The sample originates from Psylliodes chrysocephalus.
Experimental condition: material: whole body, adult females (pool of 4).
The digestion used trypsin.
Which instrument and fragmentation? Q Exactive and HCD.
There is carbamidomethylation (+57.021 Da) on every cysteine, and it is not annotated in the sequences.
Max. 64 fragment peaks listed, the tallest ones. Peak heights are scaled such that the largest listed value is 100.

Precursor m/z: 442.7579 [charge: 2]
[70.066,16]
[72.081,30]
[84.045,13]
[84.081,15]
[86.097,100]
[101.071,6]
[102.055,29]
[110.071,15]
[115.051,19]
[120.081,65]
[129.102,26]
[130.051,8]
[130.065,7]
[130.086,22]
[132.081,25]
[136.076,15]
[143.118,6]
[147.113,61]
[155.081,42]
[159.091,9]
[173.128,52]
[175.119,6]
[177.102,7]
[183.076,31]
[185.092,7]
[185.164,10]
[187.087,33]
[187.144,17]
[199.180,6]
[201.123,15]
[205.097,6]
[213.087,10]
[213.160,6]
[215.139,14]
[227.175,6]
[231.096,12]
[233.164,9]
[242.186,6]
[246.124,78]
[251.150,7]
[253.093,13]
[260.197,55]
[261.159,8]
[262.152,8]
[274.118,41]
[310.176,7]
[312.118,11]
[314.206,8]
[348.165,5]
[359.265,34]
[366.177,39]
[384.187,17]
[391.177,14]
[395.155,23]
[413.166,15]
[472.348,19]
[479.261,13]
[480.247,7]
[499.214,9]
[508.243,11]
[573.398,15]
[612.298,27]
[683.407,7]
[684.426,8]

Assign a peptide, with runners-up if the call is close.
[Gln->pyro-Glu]-QAETLVLK 99%

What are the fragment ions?
m/z 147.113: y1
m/z 260.197: y2
m/z 359.265: y3
m/z 472.348: y4
m/z 573.398: y5
m/z 183.076: b2
m/z 312.118: b3
m/z 413.166: b4
m/z 129.102: y1-H2O
m/z 130.086: y1-NH3
m/z 242.186: y2-H2O
m/z 684.426: y6-H2O
m/z 395.155: b4-H2O
m/z 508.243: b5-H2O
m/z 84.045: a1
m/z 155.081: a2
m/z 314.206: int(TLV)
m/z 72.081: imm(V)
m/z 84.081: imm(K-NH3)
m/z 86.097: imm(L/I)
m/z 101.071: imm(Q)
m/z 102.055: imm(E)

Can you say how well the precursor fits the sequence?
The calculated m/z comes out at 442.7580, for an error of -0.3 ppm.

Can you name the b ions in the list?
b2, b3 and b4.

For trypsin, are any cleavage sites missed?
No, none.